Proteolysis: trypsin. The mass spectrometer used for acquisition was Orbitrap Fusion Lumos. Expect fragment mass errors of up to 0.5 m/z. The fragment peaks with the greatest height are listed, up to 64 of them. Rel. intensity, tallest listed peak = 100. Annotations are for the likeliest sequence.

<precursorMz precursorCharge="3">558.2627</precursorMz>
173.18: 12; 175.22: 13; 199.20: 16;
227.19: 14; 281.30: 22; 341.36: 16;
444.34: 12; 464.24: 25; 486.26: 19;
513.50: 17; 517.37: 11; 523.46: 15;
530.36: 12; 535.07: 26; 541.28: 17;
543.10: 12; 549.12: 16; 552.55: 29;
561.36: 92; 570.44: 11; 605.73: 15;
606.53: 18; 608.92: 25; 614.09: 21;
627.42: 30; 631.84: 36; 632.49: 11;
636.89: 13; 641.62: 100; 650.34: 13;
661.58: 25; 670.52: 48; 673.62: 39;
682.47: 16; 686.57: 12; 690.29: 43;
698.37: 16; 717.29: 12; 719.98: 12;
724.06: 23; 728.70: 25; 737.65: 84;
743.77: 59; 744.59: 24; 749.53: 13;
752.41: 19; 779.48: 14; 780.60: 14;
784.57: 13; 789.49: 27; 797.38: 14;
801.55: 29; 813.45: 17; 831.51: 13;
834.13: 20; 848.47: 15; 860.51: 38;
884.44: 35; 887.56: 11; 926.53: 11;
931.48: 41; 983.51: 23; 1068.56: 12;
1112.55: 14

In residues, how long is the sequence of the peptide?
16 residues.

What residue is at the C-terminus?
The residue is arginine (R).

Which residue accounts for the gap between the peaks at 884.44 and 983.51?
The match is valine (V): gap 99.07, residue mass 99.07.

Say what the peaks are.
175.22 is y1, 281.30 is y5²⁺, 464.24 is y4, 552.55 is p-H2O³⁺, 561.36 is y5, 570.44 is y11²⁺, 605.73 is y12²⁺ or b12²⁺, 670.52 is y13²⁺, 690.29 is y6, 743.77 is y14²⁺, 789.49 is y7, 801.55 is y15²⁺, 813.45 is b8, 860.51 is y8, 884.44 is b9, 931.48 is y9, 983.51 is b10, 1068.56 is y10, 1112.55 is b11

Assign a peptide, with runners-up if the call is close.
ADFEAAHAAVEPSAMR
How sure: 99%

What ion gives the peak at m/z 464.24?
That peak, m/z 464.24, is y4: the last 4 residues (SAMR), charge 1+.